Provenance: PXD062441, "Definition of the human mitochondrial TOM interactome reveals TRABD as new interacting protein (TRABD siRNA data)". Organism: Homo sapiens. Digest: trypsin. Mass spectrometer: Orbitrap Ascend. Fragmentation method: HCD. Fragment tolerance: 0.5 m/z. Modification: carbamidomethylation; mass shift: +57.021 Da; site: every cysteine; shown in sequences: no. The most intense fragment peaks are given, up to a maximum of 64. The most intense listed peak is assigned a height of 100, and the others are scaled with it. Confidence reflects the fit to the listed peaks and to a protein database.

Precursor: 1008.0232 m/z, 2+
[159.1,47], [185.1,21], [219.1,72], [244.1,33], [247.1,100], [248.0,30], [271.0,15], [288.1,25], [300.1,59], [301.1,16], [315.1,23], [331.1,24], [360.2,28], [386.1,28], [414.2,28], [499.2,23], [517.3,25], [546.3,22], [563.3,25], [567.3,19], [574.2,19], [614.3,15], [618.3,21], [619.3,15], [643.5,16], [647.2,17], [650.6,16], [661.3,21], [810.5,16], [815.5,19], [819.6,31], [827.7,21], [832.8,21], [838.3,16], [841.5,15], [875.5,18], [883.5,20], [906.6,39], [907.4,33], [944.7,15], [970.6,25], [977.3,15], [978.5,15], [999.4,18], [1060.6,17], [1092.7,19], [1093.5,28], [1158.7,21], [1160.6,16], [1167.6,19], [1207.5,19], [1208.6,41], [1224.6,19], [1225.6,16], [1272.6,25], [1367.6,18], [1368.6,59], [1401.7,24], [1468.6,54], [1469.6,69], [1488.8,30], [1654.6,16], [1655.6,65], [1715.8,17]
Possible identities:
1) IWNLSENSTSGSTQLVLR(+10.01): 0.99
Mods: a heavy SILAC label on R18 | Elemental formula: C80[13C]6H141N21[15N]4O30 | Calculated mass: 2014.0359 Da | Precursor mass error: -2.0 ppm | Intensity explained: 21% | Cleavages seen: 9 of 17 | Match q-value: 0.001 | From protein: F-box-like/WD repeat-containing protein TBL1XR1 (TBL1XR1, Q9BZK7) | Location: 195-212 | Taxon: Homo sapiens
Labelled peaks:
[159.1,47] Imm-W, [185.1,21] y1, [219.1,72] ?, [244.1,33] ?, [247.1,100] ?, [248.0,30] ?, [271.0,15] ?, [288.1,25] ?, [300.1,59] b2, [301.1,16] ?, [315.1,23] ?, [331.1,24] ?, [360.2,28] ?, [386.1,28] a3, [414.2,28] b3, [499.2,23] ?, [517.3,25] ?, [546.3,22] ?, [563.3,25] ?, [567.3,19] ?, [574.2,19] ?, [614.3,15] b5, [618.3,21] ?, [619.3,15] ?, [643.5,16] ?, [647.2,17] ?, [650.6,16] ?, [661.3,21] ?, [810.5,16] ?, [815.5,19] ?, [819.6,31] ?, [827.7,21] ?, [832.8,21] ?, [838.3,16] ?, [841.5,15] ?, [875.5,18] ?, [883.5,20] y8, [906.6,39] ?, [907.4,33] ?, [944.7,15] ?, [970.6,25] y9, [977.3,15] ?, [978.5,15] ?, [999.4,18] ?, [1060.6,17] ?, [1092.7,19] ?, [1093.5,28] ?, [1158.7,21] y11, [1160.6,16] ?, [1167.6,19] ?, [1207.5,19] ?, [1208.6,41] ?, [1224.6,19] ?, [1225.6,16] ?, [1272.6,25] y12, [1367.6,18] ?, [1368.6,59] ?, [1401.7,24] y13, [1468.6,54] ?, [1469.6,69] ?, [1488.8,30] y14, [1654.6,16] ?, [1655.6,65] ?, [1715.8,17] y16